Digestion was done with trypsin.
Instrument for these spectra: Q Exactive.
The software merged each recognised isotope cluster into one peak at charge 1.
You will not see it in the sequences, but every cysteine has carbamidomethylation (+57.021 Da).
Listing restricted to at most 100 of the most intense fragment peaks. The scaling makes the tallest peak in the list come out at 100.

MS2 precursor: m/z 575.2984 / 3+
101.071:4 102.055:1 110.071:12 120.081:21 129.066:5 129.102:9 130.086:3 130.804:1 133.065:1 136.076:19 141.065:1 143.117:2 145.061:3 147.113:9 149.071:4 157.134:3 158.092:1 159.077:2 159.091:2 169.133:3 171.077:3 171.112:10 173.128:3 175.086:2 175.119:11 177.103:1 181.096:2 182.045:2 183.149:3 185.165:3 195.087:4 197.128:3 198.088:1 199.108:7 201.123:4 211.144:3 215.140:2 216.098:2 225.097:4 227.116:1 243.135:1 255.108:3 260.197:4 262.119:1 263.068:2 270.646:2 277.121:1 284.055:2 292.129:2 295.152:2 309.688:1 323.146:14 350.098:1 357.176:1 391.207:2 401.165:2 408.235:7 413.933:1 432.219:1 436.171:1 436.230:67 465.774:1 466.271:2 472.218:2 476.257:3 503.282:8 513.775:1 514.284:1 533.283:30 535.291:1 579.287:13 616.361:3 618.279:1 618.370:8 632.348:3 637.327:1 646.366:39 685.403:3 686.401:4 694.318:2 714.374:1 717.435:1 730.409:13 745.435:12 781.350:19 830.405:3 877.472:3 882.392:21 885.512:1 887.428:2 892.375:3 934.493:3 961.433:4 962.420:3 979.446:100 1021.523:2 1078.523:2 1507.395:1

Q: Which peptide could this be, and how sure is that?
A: HGGAIPIVPTSDFQER [very strong]

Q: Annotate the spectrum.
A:
101.071,immonium Q
102.055,immonium E
110.071,immonium H
120.081,immonium F
129.066,int. GA
158.092,y1-NH3
169.133,int. VP-CO
171.112,int. PT-CO
175.119,y1
181.096,int. PT-H2O
183.149,int. IP-CO
195.087,b2
197.128,int. VP
199.108,int. PT
211.144,int. IP
295.152,a4
323.146,b4
401.165,int. PTSD
408.235,a5
432.219,y3
436.230,b5
533.283,b6
579.287,y4
618.370,a7
646.366,b7
694.318,y5
717.435,a8
745.435,b8
781.350,y6
882.392,y7
961.433,y8-H2O
962.420,y8-NH3
979.446,y8
1078.523,y9